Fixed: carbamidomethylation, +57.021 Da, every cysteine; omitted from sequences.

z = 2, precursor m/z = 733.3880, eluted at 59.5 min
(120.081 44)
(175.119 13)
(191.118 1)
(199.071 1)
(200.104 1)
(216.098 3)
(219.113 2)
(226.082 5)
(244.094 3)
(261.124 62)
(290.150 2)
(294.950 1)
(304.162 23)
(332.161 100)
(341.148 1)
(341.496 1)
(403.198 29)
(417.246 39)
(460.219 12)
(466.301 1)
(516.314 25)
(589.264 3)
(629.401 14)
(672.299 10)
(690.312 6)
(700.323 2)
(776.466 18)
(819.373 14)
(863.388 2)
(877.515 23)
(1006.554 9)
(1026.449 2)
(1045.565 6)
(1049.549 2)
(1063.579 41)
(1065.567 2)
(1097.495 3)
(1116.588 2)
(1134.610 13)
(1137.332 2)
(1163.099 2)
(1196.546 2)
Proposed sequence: (+42.01)-AFAAGETFLVLER [confident, 99%]
PTMs: acetylation on the N-terminus
Theoretical neutral mass: 1464.7613 Da
Cleavages seen: 11 of 12
From protein: NCK-interacting protein with SH3 domain (NCKIPSD, Q9NZQ3)
Location: 17-29
Species: Homo sapiens
Precursor neutral mass: 1464.761 Da
Stretches of unproven order: A1-F2
Fragment ions: y1+ at 175.119 | y2+ at 304.162 | y3+ at 417.246 | y4+ at 516.314 | y5+ at 629.401 | y6+ at 776.466 | y7+ at 877.515 | y8+ at 1006.554 | y9+ at 1063.579 | y10+ at 1134.610 | b2+ at 261.124 | b3+ at 332.161 | b4+ at 403.198 | b5+ at 460.219 | b6+ at 589.264 | b7+ at 690.312 | y9-H2O+ at 1045.565 | b7-H2O+ at 672.299 | b8-H2O+ at 819.373 | FA-CO internal at 191.118 | AAG internal at 200.104 | FA internal at 219.113 | FAA internal at 290.150 | F immonium at 120.081

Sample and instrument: In terms of species, the sample is from Homo sapiens. The fragments were produced by HCD.